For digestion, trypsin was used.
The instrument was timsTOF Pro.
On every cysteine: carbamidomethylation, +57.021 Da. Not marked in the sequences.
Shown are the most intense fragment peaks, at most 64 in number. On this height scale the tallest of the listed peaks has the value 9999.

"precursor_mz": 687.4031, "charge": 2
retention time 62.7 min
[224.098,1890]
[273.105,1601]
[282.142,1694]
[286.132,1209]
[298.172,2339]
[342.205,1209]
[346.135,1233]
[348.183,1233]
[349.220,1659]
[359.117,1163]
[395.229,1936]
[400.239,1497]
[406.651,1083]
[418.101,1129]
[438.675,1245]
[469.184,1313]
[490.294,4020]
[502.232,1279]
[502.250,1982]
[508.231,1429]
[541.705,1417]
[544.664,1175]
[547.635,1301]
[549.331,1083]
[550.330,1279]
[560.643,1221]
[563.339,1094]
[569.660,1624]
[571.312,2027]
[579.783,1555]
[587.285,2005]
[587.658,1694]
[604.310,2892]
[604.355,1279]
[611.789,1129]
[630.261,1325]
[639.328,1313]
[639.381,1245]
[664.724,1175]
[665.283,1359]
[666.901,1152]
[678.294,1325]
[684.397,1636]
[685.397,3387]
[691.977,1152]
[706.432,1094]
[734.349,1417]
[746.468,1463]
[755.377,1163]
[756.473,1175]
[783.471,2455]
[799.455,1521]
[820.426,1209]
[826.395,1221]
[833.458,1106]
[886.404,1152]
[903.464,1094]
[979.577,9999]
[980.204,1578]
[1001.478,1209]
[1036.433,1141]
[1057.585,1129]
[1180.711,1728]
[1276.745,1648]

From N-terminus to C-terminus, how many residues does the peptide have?
Peptide length = 13 residues.

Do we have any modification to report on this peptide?
No, none.

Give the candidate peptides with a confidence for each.
PPSLPVVIGPLER
Assignment confidence: high
Other possibilities: none

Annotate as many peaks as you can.
282.142 b3, 298.172 internal PSL, 395.229 b4, 490.294 y9++, 571.312 y5, 684.397 y6, 783.471 y7, 979.577 y9, 1276.745 y12

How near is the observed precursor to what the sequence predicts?
Calculation gives m/z 687.4112, hence an error of -11.8 ppm.

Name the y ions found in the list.
y5, y6, y7, y9 and y12.